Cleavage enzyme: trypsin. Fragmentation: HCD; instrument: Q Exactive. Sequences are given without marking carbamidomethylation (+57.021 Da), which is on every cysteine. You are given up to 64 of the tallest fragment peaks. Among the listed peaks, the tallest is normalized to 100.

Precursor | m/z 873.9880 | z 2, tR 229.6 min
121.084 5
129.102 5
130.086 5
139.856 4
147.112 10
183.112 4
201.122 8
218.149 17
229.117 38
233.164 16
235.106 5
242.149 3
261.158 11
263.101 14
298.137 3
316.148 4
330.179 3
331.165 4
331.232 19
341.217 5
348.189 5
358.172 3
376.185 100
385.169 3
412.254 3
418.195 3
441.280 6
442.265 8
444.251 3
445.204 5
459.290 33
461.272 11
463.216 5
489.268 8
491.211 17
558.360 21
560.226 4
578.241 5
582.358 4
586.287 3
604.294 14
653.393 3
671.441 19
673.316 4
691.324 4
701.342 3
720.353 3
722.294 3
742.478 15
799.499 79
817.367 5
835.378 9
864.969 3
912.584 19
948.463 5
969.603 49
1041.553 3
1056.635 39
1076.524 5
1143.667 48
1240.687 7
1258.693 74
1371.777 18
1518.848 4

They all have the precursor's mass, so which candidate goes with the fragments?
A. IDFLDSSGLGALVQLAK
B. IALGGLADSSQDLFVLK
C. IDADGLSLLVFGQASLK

IDFLDSSGLGALVQLAK (A). Count the b and y ions that match: 23 for A, 2 for B and 3 for C.

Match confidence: very strong
Annotation: 129.102 y(1)-18, 130.086 y(1)-17, 147.112 y(1), 201.122 a(2), 218.149 y(2), 229.117 b(2), 233.164 internal FL-28, 235.106 internal DF-28, 242.149 internal QL, 261.158 internal FL, 263.101 internal DF, 298.137 internal LDS-18, 316.148 internal LDS, 331.232 y(3), 341.217 internal LVQ, 348.189 a(3), 358.172 b(3)-18, 376.185 b(3), 412.254 internal ALVQ, 441.280 y(4)-18, 442.265 y(4)-17, 459.290 y(4), 461.272 a(4), 463.216 internal FLDS, 489.268 b(4), 491.211 internal DFLD, 558.360 y(5), 586.287 b(5)-18, 604.294 b(5), 671.441 y(6), 673.316 b(6)-18, 691.324 b(6), 742.478 y(7), 799.499 y(8), 817.367 b(8)-18, 835.378 b(8), 864.969 prec-18(2+), 912.584 y(9), 948.463 b(9), 969.603 y(10), 1056.635 y(11), 1076.524 b(11), 1143.667 y(12), 1240.687 y(13)-18, 1258.693 y(13), 1371.777 y(14), 1518.848 y(15)